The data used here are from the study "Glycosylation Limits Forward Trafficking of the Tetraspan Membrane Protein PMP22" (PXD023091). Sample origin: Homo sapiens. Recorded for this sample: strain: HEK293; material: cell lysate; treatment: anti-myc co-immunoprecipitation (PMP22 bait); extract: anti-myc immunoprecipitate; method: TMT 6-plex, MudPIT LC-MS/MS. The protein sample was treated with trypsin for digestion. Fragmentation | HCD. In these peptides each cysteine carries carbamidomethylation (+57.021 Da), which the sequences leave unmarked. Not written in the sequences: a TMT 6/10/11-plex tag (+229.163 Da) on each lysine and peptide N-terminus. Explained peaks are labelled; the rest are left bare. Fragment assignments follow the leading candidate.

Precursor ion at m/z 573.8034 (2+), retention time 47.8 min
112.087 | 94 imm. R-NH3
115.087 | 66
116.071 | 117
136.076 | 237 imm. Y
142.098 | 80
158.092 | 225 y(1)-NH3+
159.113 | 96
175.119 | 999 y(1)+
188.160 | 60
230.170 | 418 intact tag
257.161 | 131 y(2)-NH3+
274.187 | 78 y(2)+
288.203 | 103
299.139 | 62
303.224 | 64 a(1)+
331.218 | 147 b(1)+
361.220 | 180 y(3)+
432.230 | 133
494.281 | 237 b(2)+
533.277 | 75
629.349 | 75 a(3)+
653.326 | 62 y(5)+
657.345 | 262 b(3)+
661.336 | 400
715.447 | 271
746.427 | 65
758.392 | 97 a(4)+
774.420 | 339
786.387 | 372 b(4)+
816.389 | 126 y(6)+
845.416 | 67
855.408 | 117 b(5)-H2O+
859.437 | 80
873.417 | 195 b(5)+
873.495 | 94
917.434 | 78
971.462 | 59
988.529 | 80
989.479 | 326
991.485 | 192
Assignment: TYYESVR
Confidence: near certain, 99%
Alternative assignments: nothing close
Mods: only the fixed ones; Intensity explained: 59%; Bond coverage: 6 of 6; Organism: Homo sapiens; Stretches of unproven order: none